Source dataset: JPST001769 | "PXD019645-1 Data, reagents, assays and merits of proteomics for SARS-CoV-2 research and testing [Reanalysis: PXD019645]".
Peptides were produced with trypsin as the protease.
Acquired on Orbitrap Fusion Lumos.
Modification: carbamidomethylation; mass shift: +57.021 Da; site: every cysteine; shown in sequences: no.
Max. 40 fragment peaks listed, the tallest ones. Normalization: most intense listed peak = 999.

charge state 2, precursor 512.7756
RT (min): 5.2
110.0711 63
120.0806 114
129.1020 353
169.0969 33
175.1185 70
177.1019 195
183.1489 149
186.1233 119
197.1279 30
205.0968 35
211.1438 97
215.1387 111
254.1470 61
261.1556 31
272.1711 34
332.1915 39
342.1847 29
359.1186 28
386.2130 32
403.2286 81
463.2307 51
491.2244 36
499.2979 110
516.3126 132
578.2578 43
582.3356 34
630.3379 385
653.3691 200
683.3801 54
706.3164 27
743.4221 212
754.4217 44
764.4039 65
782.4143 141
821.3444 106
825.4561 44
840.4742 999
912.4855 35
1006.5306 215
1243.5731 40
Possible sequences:
1. EIEHLVER 99%
Modifications: none
Chemical formula: C44H73N13O15
Backbone bonds with an ion: 5 of 7
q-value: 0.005
Precursor neutral mass: 1023.537 Da
Order taken from the database: E1-I2, V6-E7
Annotation:
ion	m/z
H immonium	110.0711
y1	175.1185
a2	215.1387
y3	403.2286
b4-H2O	491.2244
y4	516.3126
y5	653.3691
y6-H2O	764.4039
y6	782.4143